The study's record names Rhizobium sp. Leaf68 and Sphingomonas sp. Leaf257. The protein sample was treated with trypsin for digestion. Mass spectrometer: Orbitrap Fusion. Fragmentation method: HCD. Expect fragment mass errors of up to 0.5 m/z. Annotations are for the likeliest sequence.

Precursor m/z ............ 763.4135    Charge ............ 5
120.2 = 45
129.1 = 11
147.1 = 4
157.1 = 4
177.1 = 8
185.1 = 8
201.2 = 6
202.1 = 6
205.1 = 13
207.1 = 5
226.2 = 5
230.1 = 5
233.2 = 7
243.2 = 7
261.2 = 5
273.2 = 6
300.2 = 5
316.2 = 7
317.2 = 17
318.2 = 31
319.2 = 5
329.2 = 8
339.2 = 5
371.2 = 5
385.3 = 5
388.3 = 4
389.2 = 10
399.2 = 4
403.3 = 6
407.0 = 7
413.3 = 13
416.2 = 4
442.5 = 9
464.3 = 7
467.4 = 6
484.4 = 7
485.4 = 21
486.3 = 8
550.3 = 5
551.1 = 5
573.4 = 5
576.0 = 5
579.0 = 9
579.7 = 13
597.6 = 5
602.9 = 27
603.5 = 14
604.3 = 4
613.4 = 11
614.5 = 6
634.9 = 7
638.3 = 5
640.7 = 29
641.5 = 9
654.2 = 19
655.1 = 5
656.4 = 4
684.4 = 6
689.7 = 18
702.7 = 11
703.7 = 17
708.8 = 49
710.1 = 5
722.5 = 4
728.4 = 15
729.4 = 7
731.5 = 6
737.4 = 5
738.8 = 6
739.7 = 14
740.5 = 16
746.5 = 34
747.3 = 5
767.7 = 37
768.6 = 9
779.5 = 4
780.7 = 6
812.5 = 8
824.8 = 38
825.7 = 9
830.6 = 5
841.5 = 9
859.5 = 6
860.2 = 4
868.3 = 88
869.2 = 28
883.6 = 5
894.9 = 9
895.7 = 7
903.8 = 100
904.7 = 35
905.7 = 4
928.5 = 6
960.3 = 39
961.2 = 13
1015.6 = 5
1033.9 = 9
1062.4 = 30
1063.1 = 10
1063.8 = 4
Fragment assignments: 147.1 = y1 +K | 317.2 = y3 +AV | 388.3 = y4 +A | 485.4 = y5 +P | 684.4 = y7 +AK | 812.5 = y9 +GA | 883.6 = y10 +A | 442.5 = y10^2 | 654.2 = y14^2 | 703.7 = y15^2 +V | 767.7 = y17^2 +GA | 824.8 = y18^2 +N | 868.3 = y19^2 +S | 903.8 = y20^2 +A | 602.9 = y20^3 | 960.3 = y21^2 +L | 640.7 = y21^3 | 1033.9 = y22^2 +F | 689.7 = y22^3 | 1062.4 = y23^2 +G | 708.8 = y23^3 | 746.5 = y24^3 +L | 413.3 = b4 | 484.4 = b5 +A | 728.4 = b7 +ED | 841.5 = b8 +L | 928.5 = b9 +S | 1015.6 = b10 +S | 129.1 = y1-H2O | 613.4 = y6 or b6 | 120.2 = Imm-F | 486.3 = y5 13C | 729.4 = b7 13C
Plausible peptides:
- NKGIAEDLSSFSNDVLGFLASNGAVRPAVAGAAKPAAVK [99%]
Mods: none
Formula: C168H274N48O53
Calculated mass: 3812.0221 Da
Precursor error: +2.4 ppm
Matched intensity: 58%
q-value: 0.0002
Residues whose order the peaks leave open: N1-I4, E6-D7, F11-V15, G23-A24, R26-V29, G31-A32, A33-K34, A37-V38